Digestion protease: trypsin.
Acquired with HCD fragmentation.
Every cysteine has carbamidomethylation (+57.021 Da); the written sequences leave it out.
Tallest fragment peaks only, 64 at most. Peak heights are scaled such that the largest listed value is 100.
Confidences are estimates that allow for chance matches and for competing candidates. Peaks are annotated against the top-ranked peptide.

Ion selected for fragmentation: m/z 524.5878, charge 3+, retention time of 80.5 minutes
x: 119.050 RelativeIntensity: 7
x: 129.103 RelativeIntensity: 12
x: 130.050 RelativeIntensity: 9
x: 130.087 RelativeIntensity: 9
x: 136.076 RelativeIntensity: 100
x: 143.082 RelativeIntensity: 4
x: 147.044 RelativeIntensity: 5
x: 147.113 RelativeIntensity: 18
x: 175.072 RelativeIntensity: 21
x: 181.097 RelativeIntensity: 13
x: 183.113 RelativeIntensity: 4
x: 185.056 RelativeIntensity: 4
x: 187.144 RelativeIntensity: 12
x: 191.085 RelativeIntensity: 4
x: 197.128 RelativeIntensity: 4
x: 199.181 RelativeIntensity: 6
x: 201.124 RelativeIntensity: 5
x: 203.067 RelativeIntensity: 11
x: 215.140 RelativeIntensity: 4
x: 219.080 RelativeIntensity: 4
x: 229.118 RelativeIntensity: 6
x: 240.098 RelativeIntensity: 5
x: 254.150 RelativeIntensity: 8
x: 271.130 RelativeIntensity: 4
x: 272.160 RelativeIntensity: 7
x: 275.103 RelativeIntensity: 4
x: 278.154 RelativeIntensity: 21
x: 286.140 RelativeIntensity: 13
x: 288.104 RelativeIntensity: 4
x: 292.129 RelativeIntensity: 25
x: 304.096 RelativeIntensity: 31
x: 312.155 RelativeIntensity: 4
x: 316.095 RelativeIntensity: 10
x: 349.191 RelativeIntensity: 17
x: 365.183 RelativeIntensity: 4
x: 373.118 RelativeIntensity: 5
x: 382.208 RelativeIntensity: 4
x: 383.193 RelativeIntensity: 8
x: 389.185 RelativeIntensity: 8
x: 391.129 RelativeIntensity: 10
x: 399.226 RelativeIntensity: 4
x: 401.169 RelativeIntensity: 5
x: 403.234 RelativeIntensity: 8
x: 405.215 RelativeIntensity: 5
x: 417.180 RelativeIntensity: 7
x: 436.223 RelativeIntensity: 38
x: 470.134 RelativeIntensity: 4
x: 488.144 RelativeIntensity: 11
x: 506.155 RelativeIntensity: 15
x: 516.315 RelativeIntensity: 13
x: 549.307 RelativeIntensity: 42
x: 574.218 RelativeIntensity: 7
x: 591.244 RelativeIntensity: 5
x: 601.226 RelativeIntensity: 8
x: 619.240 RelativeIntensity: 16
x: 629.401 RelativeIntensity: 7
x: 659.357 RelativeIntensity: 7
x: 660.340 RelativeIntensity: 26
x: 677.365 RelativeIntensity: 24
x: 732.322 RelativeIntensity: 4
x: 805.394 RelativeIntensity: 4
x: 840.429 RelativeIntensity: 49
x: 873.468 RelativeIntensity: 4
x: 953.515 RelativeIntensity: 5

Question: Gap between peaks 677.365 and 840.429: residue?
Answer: Observed 163.064, residue mass 163.063, matched to tyrosine (Y).

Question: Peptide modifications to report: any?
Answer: No.

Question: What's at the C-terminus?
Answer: Lysine, i.e. K.

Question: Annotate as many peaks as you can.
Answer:
136.076 imm. Y
840.429 y7
549.307 y5
436.223 y4
304.096 int(MGD)
660.340 y6-NH3
292.129 int(YQ)
677.365 y6
175.072 a2
278.154 y2
147.113 y1
349.191 y3
619.240 b6
506.155 b5
286.140 int(GDL)
129.103 y1-H2O
488.144 b5-H2O
203.067 b2
316.095 b3-H2O
391.129 b4
130.087 y1-NH3
601.226 b6-H2O
254.150 int(LSA-H2O)
272.160 int(LSA)
659.357 y6-H2O
417.180 int(MGDL)
229.118 int(DL)
405.215 int(IYQ)
373.118 b4-H2O
201.124 int(LS)
953.515 y8
591.244 a6
185.056 b2-H2O
732.322 b7
219.080 int(SM)
191.085 int(SM-CO)
183.113 int(LS-H2O)
399.226 int(GDLI)

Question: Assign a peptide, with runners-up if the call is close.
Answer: DSMGDLIYQLSAMK (99%)